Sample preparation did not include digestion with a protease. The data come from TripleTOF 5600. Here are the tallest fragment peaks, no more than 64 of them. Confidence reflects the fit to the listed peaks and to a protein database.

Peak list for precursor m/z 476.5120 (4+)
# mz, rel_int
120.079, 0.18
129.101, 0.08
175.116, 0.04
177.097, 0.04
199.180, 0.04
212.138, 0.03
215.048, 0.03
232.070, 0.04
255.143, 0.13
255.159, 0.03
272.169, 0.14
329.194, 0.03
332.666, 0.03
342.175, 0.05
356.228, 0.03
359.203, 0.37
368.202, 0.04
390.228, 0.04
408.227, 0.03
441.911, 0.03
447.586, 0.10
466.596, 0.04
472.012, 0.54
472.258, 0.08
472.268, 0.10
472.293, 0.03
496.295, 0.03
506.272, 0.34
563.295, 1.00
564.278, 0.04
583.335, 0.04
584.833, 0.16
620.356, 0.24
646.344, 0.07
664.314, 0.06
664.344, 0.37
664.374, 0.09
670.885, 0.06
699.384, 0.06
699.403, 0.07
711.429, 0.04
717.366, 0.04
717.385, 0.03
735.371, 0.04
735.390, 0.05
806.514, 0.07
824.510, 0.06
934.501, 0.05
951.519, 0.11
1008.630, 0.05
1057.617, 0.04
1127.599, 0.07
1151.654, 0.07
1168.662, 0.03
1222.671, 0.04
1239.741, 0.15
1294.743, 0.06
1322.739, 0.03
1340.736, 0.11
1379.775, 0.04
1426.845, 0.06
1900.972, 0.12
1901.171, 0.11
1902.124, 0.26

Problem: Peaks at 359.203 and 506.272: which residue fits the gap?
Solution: The residue matching the gap of 147.069 is phenylalanine (F), residue mass 147.068.

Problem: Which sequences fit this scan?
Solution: NPRKSKLICQATGFSPR
Match probability: 99%

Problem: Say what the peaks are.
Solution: 563.30 (y5), 472.01 (precursor-18^4+), 359.20 (y3), 664.34 (y6), 506.27 (y4), 620.36 (b11^2+), 120.08 (immonium F), 584.83 (b10^2+), 272.17 (y2), 255.14 (y2-17), 1340.74 (b12), 447.59 (b12^3+), 472.27 (precursor-18^4+ iso1), 472.26 (precursor-17^4+), 646.34 (y6-18), 1151.65 (b10-17), 806.51 (b7-18), 670.89 (b12^2+), 824.51 (b7), 699.38 (b13^2+), 342.18 (y3-17), 711.43 (b6), 466.60 (b13^3+), 583.34 (b5), 1222.67 (b11-17), 735.37 (y7), 717.37 (y7-18), 368.20 (b3), 1379.78 (b13-18), 390.23 (b10^3+), 175.12 (y1), 496.30 (b4), 1322.74 (b12-18), 1168.66 (b10), 332.67 (y6^2+), 356.23 (b6^2+)

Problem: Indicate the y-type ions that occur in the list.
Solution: y1, y2, y3, y4, y5, y6 and y7.

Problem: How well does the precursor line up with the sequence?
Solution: The expected m/z is 476.5137, making the error -3.6 ppm.

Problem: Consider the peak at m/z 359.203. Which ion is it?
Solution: The peak at m/z 359.203 is assigned to y3, which represents the last 3 residues (SPR), charge 1+.